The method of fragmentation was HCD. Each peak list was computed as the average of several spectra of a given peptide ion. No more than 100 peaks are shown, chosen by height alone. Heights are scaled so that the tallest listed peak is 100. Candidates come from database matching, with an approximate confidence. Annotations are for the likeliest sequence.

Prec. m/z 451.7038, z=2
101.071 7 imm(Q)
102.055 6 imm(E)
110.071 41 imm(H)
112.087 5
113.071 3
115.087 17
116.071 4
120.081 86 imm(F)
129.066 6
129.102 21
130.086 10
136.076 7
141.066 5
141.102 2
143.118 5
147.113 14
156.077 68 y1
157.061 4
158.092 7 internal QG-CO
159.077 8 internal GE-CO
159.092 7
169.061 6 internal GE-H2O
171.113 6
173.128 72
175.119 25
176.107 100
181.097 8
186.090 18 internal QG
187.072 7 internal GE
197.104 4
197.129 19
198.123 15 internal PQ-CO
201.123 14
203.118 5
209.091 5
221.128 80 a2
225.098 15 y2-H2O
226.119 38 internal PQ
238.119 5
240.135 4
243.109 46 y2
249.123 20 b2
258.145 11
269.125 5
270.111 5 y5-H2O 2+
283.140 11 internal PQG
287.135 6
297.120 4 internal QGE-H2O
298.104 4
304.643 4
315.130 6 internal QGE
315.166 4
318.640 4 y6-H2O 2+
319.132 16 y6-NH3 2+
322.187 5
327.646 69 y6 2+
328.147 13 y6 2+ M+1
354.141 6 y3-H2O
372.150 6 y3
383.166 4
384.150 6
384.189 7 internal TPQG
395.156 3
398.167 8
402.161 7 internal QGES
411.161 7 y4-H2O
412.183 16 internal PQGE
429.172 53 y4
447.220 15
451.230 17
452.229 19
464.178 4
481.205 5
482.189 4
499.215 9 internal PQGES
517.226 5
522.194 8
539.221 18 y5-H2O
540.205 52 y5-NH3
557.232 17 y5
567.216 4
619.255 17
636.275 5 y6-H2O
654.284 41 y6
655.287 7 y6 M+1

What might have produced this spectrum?
FTPQGESH
ID confidence: firm

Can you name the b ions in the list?
b2.

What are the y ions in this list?
y1, y2, y3, y4, y5 and y6.

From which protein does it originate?
Uncharacterized protein YecJ (yecJ, P0AD10), residues 76 to 83.